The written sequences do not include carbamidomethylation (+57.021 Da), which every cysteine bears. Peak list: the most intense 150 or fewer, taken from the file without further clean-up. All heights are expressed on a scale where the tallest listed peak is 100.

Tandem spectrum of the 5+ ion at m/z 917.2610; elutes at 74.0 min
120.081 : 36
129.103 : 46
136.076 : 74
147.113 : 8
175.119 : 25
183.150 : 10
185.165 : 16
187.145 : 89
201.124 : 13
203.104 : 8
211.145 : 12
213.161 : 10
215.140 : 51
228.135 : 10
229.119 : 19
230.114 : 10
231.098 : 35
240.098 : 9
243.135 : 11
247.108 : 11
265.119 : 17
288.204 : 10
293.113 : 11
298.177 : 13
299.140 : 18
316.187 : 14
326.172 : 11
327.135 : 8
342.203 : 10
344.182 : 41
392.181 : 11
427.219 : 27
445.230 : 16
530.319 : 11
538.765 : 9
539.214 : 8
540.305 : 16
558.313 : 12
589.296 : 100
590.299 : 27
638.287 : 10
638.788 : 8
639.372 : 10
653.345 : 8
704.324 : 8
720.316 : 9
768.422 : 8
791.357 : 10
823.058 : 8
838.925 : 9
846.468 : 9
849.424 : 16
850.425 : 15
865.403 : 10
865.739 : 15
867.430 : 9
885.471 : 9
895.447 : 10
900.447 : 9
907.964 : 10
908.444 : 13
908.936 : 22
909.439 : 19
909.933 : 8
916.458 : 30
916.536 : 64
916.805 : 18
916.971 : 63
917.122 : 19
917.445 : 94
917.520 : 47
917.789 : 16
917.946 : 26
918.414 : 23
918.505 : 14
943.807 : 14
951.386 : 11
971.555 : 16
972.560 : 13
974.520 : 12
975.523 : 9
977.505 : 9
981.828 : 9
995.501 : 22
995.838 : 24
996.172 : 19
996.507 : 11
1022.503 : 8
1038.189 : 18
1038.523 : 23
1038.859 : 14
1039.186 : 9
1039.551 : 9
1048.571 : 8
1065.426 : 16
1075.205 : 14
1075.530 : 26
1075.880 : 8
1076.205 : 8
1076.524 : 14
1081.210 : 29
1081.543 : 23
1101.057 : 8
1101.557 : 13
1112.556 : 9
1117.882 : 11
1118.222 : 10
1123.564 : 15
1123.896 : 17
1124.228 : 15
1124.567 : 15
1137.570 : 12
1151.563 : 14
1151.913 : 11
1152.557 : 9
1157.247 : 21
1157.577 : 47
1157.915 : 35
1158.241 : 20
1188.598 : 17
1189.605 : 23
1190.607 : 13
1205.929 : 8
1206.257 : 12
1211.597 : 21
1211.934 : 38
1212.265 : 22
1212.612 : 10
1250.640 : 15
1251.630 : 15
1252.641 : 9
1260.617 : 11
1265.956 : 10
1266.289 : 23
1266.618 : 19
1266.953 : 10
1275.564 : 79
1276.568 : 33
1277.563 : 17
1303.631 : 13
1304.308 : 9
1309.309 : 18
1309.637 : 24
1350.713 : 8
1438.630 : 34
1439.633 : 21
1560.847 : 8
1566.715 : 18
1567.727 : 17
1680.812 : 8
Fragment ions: y5+ 589.30 | a2+ 187.15 | y11+ 1275.56 | imm(Y) 136.08 | b2+ 215.14 | y30+++ iso1 1157.58 | int(LTE) 344.18 | y31+++ iso1 1211.93 | int(TE) 231.10 | y30+++ iso2 1157.92 | y12+ 1438.63 | y11+ iso1 1276.57 | y5+ iso1 590.30 | b4-H2O+ 427.22 | y1+ 175.12 | y26+++ iso1 995.84 | y32+++ iso1 1266.29 | y27+++ iso1 1038.52 | y31+++ iso2 1212.27 | y26+++ 995.50 | y15++ 908.94 | y12+ iso1 1439.63 | y30+++ 1157.25 | y31+++ 1211.60 | y30+++ iso3 1158.24 | int(VE) 229.12 | y26+++ iso2 996.17 | y15++ iso1 909.44 | y32+++ iso2 1266.62 | y13+ 1566.72 | y27+++ 1038.19 | int(YY-CO) 299.14 | y11+ iso2 1277.56 | y13+ iso1 1567.73 | int(YT) 265.12 | y29+++ iso1 1123.90 | int(LV-CO) 185.17 | b5-H2O+ 540.31 | y9+ 1065.43 | b4+ 445.23 | y29+++ iso3 1124.57 | y29+++ 1123.56 | y29+++ iso2 1124.23 | y27+++ iso2 1038.86 | b3+ 316.19 | b3-H2O+ 298.18 | int(VE-CO) 201.12 | y19++ iso1 1101.56 | b5+ 558.31 | int(PL) 211.15 | int(EY) 293.11 | int(LTE-H2O) 326.17 | y8+ 951.39 | y26+++ iso3 996.51 | int(YT-H2O) 247.11 | a5+ 530.32 | int(VEY) 392.18 | int(EL) 243.14 | int(LV) 213.16 | int(TQ) 230.11 | int(ELV) 342.20 | y11++ 638.29 | int(PL-CO) 183.15 | b6-H2O+ 639.37 | y32+++ iso3 1266.95 | int(LN) 228.14 | y32+++ 1265.96 | y7+ 791.36 | y27+++ iso3 1039.19 | b9+ 1112.56 | b7-H2O+ 768.42 | int(TE-CO) 203.10 | int(YY) 327.14 | y19++ 1101.06 | y11++ iso1 638.79 | y6+ 704.32
Putative peptide: TLTELVEYYTQQQGVLQDRDGTIIHLKYPLNCSDPTSER with an M+1 precursor, 85%
Modifications: only the fixed ones; Chemical formula: C199H314N54O68S; Calculated mass: 4580.2493 Da; Bond coverage: 21 of 38; Protein: Tyrosine-protein phosphatase non-receptor type 6 (PTPN6, P29350)

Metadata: Material from Homo sapiens was analysed. The sample: clinical group: histologically normal; time: adult; material: natural killer cells; extract: basic reversed-phase peptide fractionation; method: basic reversed-phase fractionation, LTQ Orbitrap Elite; fraction: 28. Fragmentation was carried out by HCD.